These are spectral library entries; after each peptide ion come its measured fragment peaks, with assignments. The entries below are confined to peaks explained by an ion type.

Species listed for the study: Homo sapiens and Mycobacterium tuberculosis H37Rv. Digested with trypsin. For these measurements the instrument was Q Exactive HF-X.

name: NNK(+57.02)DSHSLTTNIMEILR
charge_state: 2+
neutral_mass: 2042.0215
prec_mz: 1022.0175
m_z: [102.055,110.071,175.118,200.138,228.134,229.092,288.202,397.182,401.285,512.209,529.235,530.329,599.240,616.265,661.367,725.331,735.314,736.302,753.325,774.452,822.345,823.334,840.356,888.494,899.467,907.971,935.428,936.419,953.442,964.988,989.543,1013.010,1013.504,1036.474,1090.591,1203.674,1269.577,1290.706,1427.762,1514.796,1629.825]
int: [16,34,38,6,5,5,11,8,14,11,29,7,6,12,13,13,6,7,17,6,7,5,12,12,4,23,7,5,10,9,21,32,100,5,42,32,6,62,26,29,23]
annotation: ["Imm-E","Imm-H","y1","internal NI-CO","internal NI","b2","y2","b3-NH3","y3","b4-NH3","b4","y4","b5-NH3","b5","y5","a6","b6-H2O","b6-NH3","b6","y6","b7-H2O","b7-NH3","b7","y7","y15-NH3++","y15++","b8-H2O","b8-NH3","b8","y16++","y8","prec-H2O++","prec-NH3++","b9-H2O","y9","y10","b11","y11","y12","y13","y14"]
Confidence: very likely

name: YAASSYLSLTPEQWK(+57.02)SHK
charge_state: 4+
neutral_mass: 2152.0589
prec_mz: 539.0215
m_z: [101.071,102.055,110.071,115.087,129.102,130.086,136.076,143.082,147.113,159.076,159.091,171.113,173.128,181.097,183.112,187.144,197.129,199.108,201.123,207.113,215.139,223.107,225.098,227.102,235.107,251.103,266.161,284.174,302.171,306.144,355.160,371.204,375.165,393.176,426.727,444.187,462.199,480.209,491.250,500.254,548.780,556.319,590.297,599.303,615.276,625.261,643.271,646.841,690.356,699.362,742.401,746.899,852.452,853.435,870.457,999.500,1078.544,1096.553,1197.600]
int: [5,6,9,4,31,12,100,4,21,5,7,6,34,3,3,6,4,13,32,21,7,5,5,12,20,4,3,4,8,7,11,9,6,3,5,4,9,6,4,5,80,9,10,35,3,9,6,3,8,12,13,3,5,7,9,6,4,39,5]
annotation: ["Imm-Q","Imm-E","Imm-H","internal AA-CO","y1-H2O","y1-NH3","Imm-Y","internal AA","y1","internal AS","Imm-W","internal TP-CO","internal LS-CO","internal TP-H2O","internal LS-H2O","internal LT-CO","internal LT-H2O","internal TP","internal LS","a2","internal LT","internal SY-CO","internal SH","internal PE","b2","internal SY","y2-H2O","y2","internal SLT","b3","internal PEQ","y3","b4-H2O","b4","y6-H2O++","internal EQW","b5-H2O","b5","y7-H2O++","y7++","y8++","y4","y9-H2O++","y9++","a6","b6-H2O","b6","y10-H2O++","y11-H2O++","y11++","y5","y12-H2O++","y6-H2O","y6-NH3","y6","y7","y8-H2O","y8","y9"]
Confidence: very likely